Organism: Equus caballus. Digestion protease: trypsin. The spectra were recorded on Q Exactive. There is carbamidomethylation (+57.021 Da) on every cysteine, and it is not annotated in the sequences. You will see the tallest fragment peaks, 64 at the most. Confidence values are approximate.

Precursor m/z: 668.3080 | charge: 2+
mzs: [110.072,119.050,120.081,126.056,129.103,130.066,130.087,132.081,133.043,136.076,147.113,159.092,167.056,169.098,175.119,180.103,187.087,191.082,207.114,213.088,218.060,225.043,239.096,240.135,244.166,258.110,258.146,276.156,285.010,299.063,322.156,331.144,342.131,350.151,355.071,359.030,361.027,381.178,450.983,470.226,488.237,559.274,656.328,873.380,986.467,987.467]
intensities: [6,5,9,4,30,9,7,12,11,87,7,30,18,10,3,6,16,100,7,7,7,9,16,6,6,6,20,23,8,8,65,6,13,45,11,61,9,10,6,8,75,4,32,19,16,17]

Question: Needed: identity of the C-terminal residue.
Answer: K, that is, lysine.

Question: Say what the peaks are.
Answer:
147.11,y1
276.16,y2
488.24,y4
559.27,y5
656.33,y6
873.38,y8
986.47,y9
350.15,b2
129.10,y1-H2O
130.09,y1-NH3
258.15,y2-H2O
470.23,y4-H2O
322.16,a2
169.10,int(PA)
213.09,int(PD)
218.06,int(GC)
331.14,int(LGC)
342.13,int(PDE)
381.18,int(PAPD)
133.04,Imm-C(cam)
136.08,Imm-Y
159.09,Imm-W
987.47,y9 isotope

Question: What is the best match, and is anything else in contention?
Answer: YWLGCPAPDEK
Match confidence: 99%
Alternative assignments: none close